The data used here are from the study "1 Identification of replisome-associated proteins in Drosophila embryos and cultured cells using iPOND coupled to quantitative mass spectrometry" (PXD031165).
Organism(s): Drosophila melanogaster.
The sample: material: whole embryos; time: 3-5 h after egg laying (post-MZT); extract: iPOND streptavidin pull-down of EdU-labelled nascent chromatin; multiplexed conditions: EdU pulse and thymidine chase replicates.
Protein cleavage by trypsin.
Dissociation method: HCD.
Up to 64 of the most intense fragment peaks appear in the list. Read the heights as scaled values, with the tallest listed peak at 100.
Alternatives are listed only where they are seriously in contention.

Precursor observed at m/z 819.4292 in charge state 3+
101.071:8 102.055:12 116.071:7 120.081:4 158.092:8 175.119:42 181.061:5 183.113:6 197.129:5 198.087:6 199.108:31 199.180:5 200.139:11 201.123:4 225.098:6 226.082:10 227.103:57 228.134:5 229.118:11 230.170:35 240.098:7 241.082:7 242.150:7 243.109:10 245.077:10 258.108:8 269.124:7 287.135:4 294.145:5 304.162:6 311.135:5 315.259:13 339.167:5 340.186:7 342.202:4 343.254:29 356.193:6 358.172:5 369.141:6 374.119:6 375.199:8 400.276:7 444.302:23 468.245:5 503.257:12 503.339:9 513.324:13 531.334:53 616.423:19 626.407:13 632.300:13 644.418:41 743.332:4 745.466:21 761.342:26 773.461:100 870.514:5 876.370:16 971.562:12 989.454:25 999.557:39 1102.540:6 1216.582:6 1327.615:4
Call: (+229.16)-LTSLEPEIQNILDEEQAER, probability 99%
Chemical formula: C102[13C]4H175N26[15N]O39 | Share of listed intensity explained: 90% | Cleavages seen: 17 of 18 | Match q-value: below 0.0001 | Taxon: Drosophila melanogaster | Observed mass: 2455.266 Da | Stretches of unproven order: I8-Q9
Peak identities:
| m/z | ion |
|---|---|
| 175.119 | y1 |
| 304.162 | y2 |
| 375.199 | y3 |
| 503.257 | y4 |
| 632.300 | y5 |
| 761.342 | y6 |
| 876.370 | y7 |
| 989.454 | y8 |
| 1102.540 | y9 |
| 1216.582 | y10 |
| 343.254 | b1 |
| 444.302 | b2 |
| 531.334 | b3 |
| 644.418 | b4 |
| 773.461 | b5 |
| 870.514 | b6 |
| 999.557 | b7 |
| 158.092 | y1-NH3 |
| 287.135 | y2-NH3 |
| 358.172 | y3-NH3 |
| 743.332 | y6-H2O |
| 1327.615 | y11-NH3 |
| 513.324 | b3-H2O |
| 626.407 | b4-H2O |
| 315.259 | a1 |
| 503.339 | a3 |
| 616.423 | a4 |
| 745.466 | a5 |
| 971.562 | a7 |
| 183.113 | int. SL-H2O |
| 199.108 | int. EP-CO |
| 200.139 | int. NI-CO |
| 201.123 | int. SL |
| 227.103 | int. EP |
| 228.134 | int. NI |
| 229.118 | int. LD |
| 240.098 | int. EQ-H2O |
| 242.150 | int. IQ |
| 243.109 | int. QN |
| 245.077 | int. DE |
| 258.108 | int. EQ |
| 340.186 | int. LEP |
| 342.202 | int. ILD |
| 356.193 | int. IQN |
| 374.119 | int. DEE |
| 468.245 | int. PEIQ |
| 101.071 | Imm-Q |
| 102.055 | Imm-E |
| 230.170 | tag ion |